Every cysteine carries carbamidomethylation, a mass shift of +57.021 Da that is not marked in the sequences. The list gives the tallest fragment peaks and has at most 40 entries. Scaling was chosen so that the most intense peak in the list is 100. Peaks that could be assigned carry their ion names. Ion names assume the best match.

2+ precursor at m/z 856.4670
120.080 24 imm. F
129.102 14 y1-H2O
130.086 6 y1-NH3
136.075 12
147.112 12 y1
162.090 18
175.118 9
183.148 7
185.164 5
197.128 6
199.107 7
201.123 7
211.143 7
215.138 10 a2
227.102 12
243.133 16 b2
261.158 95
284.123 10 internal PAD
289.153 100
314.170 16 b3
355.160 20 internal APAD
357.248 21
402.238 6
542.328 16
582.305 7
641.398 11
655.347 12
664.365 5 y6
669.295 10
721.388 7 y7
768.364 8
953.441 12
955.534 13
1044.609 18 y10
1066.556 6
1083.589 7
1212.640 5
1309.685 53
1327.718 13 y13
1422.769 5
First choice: IEAAPADPILGLGEAFK - probable
Mods: none
Share of listed intensity explained: 26%
Bonds covered: 7 of 16
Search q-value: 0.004
Measured neutral mass: 1710.919 Da
Specificity: one end was not made by the enzyme
Order taken from the database: I1-E2, P5-D7, P8-L10, L12-F16

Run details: Proteolysis: trypsin. The fragmentation method was HCD, and the measurements were made on Q Exactive Plus.